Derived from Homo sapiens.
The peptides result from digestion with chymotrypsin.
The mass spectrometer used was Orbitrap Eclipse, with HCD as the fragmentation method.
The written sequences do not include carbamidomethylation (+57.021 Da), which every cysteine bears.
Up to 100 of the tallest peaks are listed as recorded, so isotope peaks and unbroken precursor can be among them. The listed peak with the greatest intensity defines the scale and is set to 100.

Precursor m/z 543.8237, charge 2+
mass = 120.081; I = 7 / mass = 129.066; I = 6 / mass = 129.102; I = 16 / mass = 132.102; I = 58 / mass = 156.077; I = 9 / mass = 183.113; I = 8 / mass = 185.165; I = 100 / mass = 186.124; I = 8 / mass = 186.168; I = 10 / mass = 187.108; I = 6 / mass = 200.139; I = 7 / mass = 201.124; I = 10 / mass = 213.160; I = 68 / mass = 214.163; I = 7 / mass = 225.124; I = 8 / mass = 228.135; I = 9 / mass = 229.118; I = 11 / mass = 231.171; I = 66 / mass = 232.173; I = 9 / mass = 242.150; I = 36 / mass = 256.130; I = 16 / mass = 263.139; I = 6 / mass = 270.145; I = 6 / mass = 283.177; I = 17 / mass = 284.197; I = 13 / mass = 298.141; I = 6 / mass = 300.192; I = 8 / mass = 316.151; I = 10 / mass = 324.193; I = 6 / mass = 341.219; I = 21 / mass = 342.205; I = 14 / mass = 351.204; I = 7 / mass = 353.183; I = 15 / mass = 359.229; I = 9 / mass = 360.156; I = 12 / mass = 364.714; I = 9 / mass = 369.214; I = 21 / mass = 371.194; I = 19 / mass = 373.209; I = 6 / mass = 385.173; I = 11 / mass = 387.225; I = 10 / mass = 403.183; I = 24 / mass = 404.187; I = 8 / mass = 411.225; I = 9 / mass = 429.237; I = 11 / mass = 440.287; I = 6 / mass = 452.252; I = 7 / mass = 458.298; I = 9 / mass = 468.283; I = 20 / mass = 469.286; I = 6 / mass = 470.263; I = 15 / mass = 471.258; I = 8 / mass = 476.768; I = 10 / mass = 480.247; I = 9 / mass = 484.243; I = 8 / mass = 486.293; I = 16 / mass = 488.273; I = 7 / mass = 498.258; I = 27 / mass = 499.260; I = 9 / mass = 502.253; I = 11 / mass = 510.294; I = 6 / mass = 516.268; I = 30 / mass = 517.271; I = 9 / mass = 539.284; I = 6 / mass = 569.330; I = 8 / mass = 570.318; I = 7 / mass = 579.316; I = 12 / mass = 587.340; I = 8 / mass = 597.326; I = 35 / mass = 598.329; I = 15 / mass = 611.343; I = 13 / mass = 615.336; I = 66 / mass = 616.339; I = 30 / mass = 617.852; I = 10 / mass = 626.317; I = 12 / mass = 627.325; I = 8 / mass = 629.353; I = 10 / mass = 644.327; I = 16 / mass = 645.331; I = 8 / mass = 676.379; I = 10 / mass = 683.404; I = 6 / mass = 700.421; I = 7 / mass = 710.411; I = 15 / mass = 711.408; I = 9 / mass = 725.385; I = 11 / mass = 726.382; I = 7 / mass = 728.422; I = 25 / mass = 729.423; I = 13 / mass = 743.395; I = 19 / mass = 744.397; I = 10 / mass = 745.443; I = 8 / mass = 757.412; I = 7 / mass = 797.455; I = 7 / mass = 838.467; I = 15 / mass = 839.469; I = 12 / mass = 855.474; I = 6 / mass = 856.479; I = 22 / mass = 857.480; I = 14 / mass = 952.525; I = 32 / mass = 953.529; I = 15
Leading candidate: VLSSVELQVL
Estimated confidence: 0.99
Modified residues: none | Chemical formula: C49H87N11O16 | Calculated mass: 1085.6332 Da | Intensity explained: 63% | Cleavages seen: 8 of 9 | Source protein: Active breakpoint cluster region-related protein (ABR, Q12979) | Location: 466-475 | Order taken from the database: V1-L2
Fragment assignments: 132.102 (y1), 231.171 (y2), 359.229 (y3), 700.421 (y6), 213.160 (b2), 300.192 (b3), 387.225 (b4), 486.293 (b5), 615.336 (b6), 728.422 (b7), 856.479 (b8), 341.219 (y3-H2O), 342.205 (y3-NH3), 683.404 (y6-NH3), 369.214 (b4-H2O), 468.283 (b5-H2O), 597.326 (b6-H2O), 710.411 (b7-H2O), 838.467 (b8-H2O), 185.165 (a2), 458.298 (a5), 587.340 (a6), 183.113 (int. LS-H2O), 187.108 (int. SV), 200.139 (int. QV-CO), 201.124 (int. LS), 228.135 (int. QV), 229.118 (int. VE), 242.150 (int. LQ), 298.141 (int. SVE-H2O), 316.151 (int. SVE), 353.183 (int. ELQ-H2O), 371.194 (int. ELQ), 403.183 (int. SSVE), 429.237 (int. SVEL), 470.263 (int. VELQ), 186.168 (a2 13C), 214.163 (b2 13C), 232.173 (y2 13C), 404.187 (int. SSVE 13C), 469.286 (b5-H2O 13C), 598.329 (b6-H2O 13C), 616.339 (b6 13C), 711.408 (b7-H2O 13C), 729.423 (b7 13C), 839.469 (b8-H2O 13C), 857.480 (b8 13C)